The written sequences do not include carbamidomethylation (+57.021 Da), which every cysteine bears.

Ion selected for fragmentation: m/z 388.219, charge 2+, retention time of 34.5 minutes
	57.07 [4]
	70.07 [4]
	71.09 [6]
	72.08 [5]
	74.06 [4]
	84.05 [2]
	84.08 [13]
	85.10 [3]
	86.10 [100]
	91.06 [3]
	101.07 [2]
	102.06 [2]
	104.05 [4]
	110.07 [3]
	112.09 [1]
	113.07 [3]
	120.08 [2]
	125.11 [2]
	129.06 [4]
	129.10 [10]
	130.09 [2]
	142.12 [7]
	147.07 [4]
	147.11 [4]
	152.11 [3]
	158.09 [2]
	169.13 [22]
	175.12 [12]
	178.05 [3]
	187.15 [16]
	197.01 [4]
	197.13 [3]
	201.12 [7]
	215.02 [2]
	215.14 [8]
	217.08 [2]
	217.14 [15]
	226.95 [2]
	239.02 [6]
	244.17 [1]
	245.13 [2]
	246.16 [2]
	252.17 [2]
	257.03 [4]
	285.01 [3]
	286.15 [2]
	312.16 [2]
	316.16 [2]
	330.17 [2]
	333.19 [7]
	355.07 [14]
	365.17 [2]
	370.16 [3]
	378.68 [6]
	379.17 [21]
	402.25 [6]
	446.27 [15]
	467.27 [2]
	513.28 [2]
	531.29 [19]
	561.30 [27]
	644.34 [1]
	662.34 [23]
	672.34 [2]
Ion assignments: imm L/I 86.10; y5 561.30; y6 662.34; a2 187.15; y4 446.27; y1 175.12; b2 215.14; y3 333.19; int(LS) 201.12; imm T 74.06; b2-H2O 197.13; b3-H2O 312.16; y3-NH3 316.16; y1-NH3 158.09; int(TD) 217.08; b3 330.17; y2 246.16; y6-H2O 644.34; imm R-NH3 112.09
Best match: LTDLSAR, 0.98
Explained intensity: 50% | Bond coverage: 6 of 6 | Order not fixed by the main ion series: none

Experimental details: The proteins underwent trypsin digestion. Instrument = Q Exactive.